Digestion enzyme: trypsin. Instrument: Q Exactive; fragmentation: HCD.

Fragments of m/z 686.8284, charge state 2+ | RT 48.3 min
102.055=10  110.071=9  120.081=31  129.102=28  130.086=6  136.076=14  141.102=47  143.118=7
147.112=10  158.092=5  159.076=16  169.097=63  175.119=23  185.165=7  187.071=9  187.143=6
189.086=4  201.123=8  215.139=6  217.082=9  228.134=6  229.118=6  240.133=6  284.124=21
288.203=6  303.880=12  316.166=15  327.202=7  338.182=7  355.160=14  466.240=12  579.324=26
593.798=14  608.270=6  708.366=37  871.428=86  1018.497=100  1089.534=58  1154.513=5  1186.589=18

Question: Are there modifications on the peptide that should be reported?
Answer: No, nothing to report.

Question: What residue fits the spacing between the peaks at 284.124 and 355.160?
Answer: The distance between the peaks is 71.036, which fits the residue mass of alanine (A), 71.037.

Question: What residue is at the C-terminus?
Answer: The residue is arginine (R).

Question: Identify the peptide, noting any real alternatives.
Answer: DAPAFYELQYR
Match probability: 99%

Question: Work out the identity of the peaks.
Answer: y1 at 175.119, y2 at 338.182, y3 at 466.240, y4 at 579.324, y5 at 708.366, y6 at 871.428, y7 at 1018.497, y8 at 1089.534, y9 at 1186.589, y9++ at 593.798, b2 at 187.071, b3 at 284.124, b4 at 355.160, y1-NH3 at 158.092, a2 at 159.076, int(AP-CO) at 141.102, int(AP) at 169.097, int(APA) at 240.133, int(PAF) at 316.166, int(PAFYE) at 608.270, imm. E at 102.055, imm. F at 120.081, imm. Y at 136.076

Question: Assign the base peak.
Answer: That peak, m/z 1018.497, is y7: the last 7 residues (FYELQYR), charge 1+.

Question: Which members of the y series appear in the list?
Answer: y1, y2, y3, y4, y5, y6, y7, y8 and y9.